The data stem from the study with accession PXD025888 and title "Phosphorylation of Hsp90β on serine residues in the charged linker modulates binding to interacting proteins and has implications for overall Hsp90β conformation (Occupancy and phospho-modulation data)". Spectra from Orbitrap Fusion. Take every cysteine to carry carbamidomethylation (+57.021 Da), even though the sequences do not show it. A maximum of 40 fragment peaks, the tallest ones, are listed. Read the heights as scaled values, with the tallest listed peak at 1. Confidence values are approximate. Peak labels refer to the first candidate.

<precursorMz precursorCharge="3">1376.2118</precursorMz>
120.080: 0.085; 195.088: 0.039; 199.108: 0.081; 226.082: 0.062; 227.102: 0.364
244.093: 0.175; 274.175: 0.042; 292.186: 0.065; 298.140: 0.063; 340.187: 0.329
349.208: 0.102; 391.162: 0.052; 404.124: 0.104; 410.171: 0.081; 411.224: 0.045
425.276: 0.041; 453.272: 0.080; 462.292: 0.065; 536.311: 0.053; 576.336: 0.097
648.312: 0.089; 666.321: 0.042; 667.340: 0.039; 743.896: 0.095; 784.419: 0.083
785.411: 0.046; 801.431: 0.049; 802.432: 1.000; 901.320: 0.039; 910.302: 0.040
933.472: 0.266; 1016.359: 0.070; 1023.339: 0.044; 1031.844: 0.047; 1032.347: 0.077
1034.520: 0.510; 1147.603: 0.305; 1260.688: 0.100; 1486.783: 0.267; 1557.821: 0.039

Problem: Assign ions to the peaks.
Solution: immonium F 120.080, internal-GH 195.088, internal-PE-CO 199.108, b2-H2O 226.082, internal-PE 227.102, b2 244.093, y2-H2O 274.175, y2 292.186, internal-APE 298.140, internal-PEI 340.187, y3 349.208, internal-NEF 391.162, b3 404.124, internal-FFD 410.171, internal-APEI 411.224, internal-PEII 453.272, y4 462.292, y5 576.336, internal-PENLGH 648.312, y13 2+ 743.896, y7-H2O 784.419, y7-NH3 785.411, y7 802.432, b16-H3PO4 2+ 910.302, y8 933.472, b9 1016.359, b18-H3PO4 2+ 1031.844, b18-H3PO4 2+ M+1 1032.347, y9 1034.520, y10 1147.603, y11 1260.688, y13 1486.783, y14 1557.821

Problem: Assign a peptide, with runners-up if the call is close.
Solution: DQCCSGK[Label:13C(6)15N(2)]GDMS[Phospho]DEDDENEFFDAPEIITMPENLGHK[Label:13C(6)15N(2)] (prob. 0.95)

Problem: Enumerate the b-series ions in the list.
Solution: b2, b3 and b9.